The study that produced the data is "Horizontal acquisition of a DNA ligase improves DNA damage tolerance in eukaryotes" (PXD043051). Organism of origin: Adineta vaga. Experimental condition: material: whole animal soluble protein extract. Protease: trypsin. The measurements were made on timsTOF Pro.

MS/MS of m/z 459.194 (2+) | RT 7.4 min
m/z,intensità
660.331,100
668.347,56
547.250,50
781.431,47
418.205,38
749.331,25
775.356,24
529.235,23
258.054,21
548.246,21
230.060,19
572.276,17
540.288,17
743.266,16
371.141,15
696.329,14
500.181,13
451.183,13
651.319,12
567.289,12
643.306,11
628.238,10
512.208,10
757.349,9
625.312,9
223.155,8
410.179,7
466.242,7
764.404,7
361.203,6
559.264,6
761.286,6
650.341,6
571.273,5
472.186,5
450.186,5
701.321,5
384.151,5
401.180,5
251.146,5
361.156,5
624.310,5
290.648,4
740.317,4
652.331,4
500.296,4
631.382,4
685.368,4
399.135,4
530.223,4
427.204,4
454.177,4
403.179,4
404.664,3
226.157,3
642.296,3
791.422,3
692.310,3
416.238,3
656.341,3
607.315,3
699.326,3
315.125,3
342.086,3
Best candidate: C[Carbamidomethyl]D[Dehydrated]LEQDR [fairly confident, 90%]
Mods: carbamidomethylation on C1 and dehydration on D2 | Theoretical neutral mass: 916.3709 Da | Share of listed intensity explained: 45%
Ions assigned:
y5 660.33
y4 547.25
y3 418.21
y4-H2O 529.24
b2 258.05
a2 230.06
b6 743.27
b3 371.14
b4 500.18
y5-NH3 643.31
b5 628.24
y6 757.35
a4 472.19
p-H2O(2+) 450.19
y3-NH3 401.18
y6-NH3 740.32
y4-NH3 530.22